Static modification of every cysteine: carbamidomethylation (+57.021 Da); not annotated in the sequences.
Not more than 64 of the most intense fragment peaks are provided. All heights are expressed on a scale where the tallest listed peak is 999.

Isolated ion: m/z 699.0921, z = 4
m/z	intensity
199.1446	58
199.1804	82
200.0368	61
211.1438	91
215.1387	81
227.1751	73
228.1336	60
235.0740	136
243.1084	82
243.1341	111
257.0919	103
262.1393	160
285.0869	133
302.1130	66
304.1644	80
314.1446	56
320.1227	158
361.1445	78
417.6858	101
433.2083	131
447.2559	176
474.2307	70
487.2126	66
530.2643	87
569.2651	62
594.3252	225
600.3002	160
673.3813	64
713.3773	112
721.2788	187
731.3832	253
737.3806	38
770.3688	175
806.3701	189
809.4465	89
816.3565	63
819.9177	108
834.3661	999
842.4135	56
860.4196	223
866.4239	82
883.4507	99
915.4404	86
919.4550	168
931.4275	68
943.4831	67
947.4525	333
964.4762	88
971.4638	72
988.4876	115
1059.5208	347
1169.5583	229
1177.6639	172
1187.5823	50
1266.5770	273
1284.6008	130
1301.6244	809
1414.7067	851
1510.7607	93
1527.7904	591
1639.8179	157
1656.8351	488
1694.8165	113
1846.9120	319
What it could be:
1. SM[+15.9949]GGKEDLIW[+3.9949]ELLNQAQEHFGKDK [high]
Modifications: oxidation on M2 and oxidation to kynurenine on W10; Monoisotopic mass: 2792.3439 Da; Bond coverage: 16 of 23; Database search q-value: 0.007; From protein: Serotransferrin (TF, P02787); Protein positions: 274-297; Protein's organism: Homo sapiens; Measured neutral mass: 2792.339 Da
Fragment ions: y2 +DK 262.1393; y4 +GK 447.2559; y5 +F 594.3252; y6 +H 731.3832; y7 +E 860.4196; y8 +Q 988.4876; y9 +A 1059.5208; y9²⁺ 530.2643; y10 +Q 1187.5823; y11 +N 1301.6244; y12 +L 1414.7067; y13 +L 1527.7904; y14 +E 1656.8351; y15 +W[+3.9949] 1846.9120; b2 +SM[+15.9949] 235.0740; b7 721.2788; b7²⁺ 361.1445; b8 +L 834.3661; b8²⁺ 417.6858; b9 +I 947.4525; b9²⁺ 474.2307; b10²⁺ +W[+3.9949] 569.2651; b11 +E 1266.5770; y6-H2O 713.3773; y7-H2O 842.4135; y8-NH3 971.4638; y10-H2O 1169.5583; y11-NH3 1284.6008; y13-NH3 1510.7607; y14-NH3 1639.8179; y14-H2O²⁺ 819.9177; y15-NH3²⁺ 915.4404; b8-CH4SO 770.3688; b8-H2O 816.3565; b9-CH4SO 883.4507; a8 806.3701; a9 919.4550; int. LI-CO 199.1804; int. EL-CO 215.1387; int. LI 227.1751; int. LN 228.1336; int. NQ 243.1084; int. EL 243.1341; int. W[+3.9949]E-H2O 302.1130; int. IW[+3.9949] 304.1644; int. NQA 314.1446; int. W[+3.9949]E 320.1227; int. IW[+3.9949]E 433.2083

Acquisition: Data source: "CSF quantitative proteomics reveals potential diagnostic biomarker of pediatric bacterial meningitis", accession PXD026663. Sample species: Homo sapiens. Proteins were digested with trypsin. The peptides were measured on Q Exactive. These are deconvoluted peaks, so an ion of higher charge, the precursor included, can appear at its 1+ m/z.